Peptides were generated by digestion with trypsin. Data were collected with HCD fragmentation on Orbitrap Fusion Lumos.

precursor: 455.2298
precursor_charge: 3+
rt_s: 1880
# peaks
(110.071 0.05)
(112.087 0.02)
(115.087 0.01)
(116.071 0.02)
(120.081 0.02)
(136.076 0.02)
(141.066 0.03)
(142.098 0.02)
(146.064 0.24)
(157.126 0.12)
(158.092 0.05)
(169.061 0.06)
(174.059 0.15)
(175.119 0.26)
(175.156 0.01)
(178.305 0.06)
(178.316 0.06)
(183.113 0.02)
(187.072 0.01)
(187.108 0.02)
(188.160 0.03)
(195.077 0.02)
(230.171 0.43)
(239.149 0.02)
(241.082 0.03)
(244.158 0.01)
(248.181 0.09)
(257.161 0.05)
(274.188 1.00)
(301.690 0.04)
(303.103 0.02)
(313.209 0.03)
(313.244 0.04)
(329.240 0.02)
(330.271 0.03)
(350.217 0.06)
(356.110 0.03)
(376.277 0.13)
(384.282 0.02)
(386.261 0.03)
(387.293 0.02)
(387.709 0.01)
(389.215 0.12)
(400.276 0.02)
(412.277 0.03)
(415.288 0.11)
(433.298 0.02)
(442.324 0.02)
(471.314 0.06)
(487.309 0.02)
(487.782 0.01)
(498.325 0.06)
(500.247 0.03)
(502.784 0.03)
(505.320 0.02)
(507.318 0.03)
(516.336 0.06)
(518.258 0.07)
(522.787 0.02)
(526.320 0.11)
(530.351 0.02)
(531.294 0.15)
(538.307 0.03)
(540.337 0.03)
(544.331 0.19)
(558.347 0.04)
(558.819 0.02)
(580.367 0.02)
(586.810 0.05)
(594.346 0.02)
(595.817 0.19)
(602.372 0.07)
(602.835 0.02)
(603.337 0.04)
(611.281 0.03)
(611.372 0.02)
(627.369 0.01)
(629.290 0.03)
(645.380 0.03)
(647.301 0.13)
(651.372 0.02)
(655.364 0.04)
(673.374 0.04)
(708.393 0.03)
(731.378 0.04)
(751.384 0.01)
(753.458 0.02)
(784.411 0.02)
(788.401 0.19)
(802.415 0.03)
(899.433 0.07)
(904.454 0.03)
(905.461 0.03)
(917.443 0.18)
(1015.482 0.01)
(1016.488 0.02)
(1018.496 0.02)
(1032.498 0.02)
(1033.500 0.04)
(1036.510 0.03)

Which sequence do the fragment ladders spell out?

At charge 3+, a precursor m/z of 455.2298 gives a neutral mass of 1362.668 Da.

In the y series, reading runs from the C-terminus and begins at water plus a proton (19.018):
y1 175.119: +156.101 = R
y2 274.188: +99.069 = V
y3 389.215: +115.027 = D
y4 518.258: +129.043 = E
y5 647.301: +129.043 = E
Going from the last y ion to the whole peptide (MH+): 716.37 = an unassigned stretch

From the N-terminus, the b series, with one proton (1.007) as its origin:
b1 174.059: +173.052 = M with the terminal +42.01
b2 303.103: +129.044 = E

Across the two ladders, b 303.103 to the complement of y 647.301: 414.28 = a gap (could be G + K(+229.16), in either order)

Putting the steps together: [+42.0106]-ME[414.28]EEDVR. This is not a full sequence.

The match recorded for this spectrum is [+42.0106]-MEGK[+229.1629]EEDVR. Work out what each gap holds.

414.28 = GK[+229.1629] (calculated 414.279)
The whole peptide comes to 1362.665 Da, against 1362.668 measured.

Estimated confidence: confident
Peak identities: 175.119 = y1, 274.188 = y2, 389.215 = y3, 518.258 = y4, 647.301 = y5, 502.784 = y6++, 531.294 = y7++, 595.817 = y8++, 174.059 = b1, 303.103 = b2, 158.092 = y1-NH3, 257.161 = y2-NH3, 500.247 = y4-H2O, 629.290 = y5-H2O, 586.810 = y8-H2O++, 146.064 = a1, 169.061 = int(EG-H2O), 187.072 = int(EG), 387.293 = int(GK[+229.1629]-CO), 415.288 = int(GK[+229.1629]), 487.309 = int(K[+229.1629]E), 526.320 = int(EGK[+229.1629]-H2O), 544.331 = int(EGK[+229.1629]), 673.374 = int(EGK[+229.1629]E), 731.378 = int(K[+229.1629]EED), 112.087 = immonium R-NH3, 230.171 = tag ion